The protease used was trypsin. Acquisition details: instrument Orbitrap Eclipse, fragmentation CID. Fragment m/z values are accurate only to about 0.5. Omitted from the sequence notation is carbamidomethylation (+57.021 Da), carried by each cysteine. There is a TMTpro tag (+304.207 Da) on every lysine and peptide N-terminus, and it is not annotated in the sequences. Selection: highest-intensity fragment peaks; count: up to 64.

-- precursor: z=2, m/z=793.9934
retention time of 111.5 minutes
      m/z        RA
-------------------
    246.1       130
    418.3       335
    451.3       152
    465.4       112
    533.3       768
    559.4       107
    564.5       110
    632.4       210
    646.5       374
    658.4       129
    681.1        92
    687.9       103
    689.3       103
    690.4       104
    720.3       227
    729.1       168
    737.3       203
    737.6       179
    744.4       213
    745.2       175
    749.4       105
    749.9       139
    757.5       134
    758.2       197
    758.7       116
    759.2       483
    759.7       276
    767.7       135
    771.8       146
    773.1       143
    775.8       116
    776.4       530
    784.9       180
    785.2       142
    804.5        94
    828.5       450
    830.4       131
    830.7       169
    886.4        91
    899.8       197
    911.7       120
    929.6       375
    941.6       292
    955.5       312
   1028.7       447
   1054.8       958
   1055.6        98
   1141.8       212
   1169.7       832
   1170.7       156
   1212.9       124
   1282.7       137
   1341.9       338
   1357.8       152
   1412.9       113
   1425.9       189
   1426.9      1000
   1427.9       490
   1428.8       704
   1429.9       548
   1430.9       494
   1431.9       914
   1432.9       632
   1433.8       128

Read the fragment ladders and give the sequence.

The precursor at m/z 793.9934, charge 2+, has a neutral mass of 1585.972 Da.

In the y series, reading runs from the C-terminus and begins at water plus a proton (19.018):
y2 246.1: +227.1 = a mass that would fit A + R, or L/I + N, or Q + V
y? 559.4: +313.3 = a stretch of undetermined residues
y? 658.4: +99.0 = V
y? 757.5: +99.1 = V
y? 828.5: +71.0 = A
y? 941.6: +113.1 = L/I
y? 1054.8: +113.2 = L/I
y? 1169.7: +114.9 = D
Difference between MH+ and the last y ion: 417.3 = L/I with the terminal +304.21

b ladder, starting at 1.007 for a proton, read from the N-terminus:
b1 418.3: +417.3 = L/I with the terminal +304.21
b2 533.3: +115.0 = D
b3 646.5: +113.2 = L/I
b4 759.7: +113.2 = L/I
b5 830.4: +70.7 = A
b6 929.6: +99.2 = V
b7 1028.7: +99.1 = V
b8 1141.8: +113.1 = L/I
b9 1212.9: +71.1 = A
b10 1341.9: +129.0 = E
b11 1412.9: +71.0 = A
Subtract the last b ion from the whole peptide (MH+, less water): 156.1 = R

The peptide that matches is LDLIAVVIAEAR, with a calculated mass of 1585.973 Da. The ladders do not distinguish L from I.

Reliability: near certain
Peak assignments: 1054.8 -> y10 | 1169.7 -> y11 | 533.3 -> b2 | 828.5 -> y8 | 1028.7 -> b7 | 929.6 -> b6 | 646.5 -> b3 | 1341.9 -> b10 | 418.3 -> b1 | 941.6 -> y9 | 759.7 -> b4 | 1141.8 -> b8 | 784.9 -> p-H2O^2+ | 1170.7 -> y11 isotope | 757.5 -> y7 | 830.4 -> b5 | 246.1 -> y2 | 658.4 -> y6 | 1212.9 -> b9 | 911.7 -> b6-H2O | 1412.9 -> b11 | 559.4 -> y5 | 1055.6 -> y10 isotope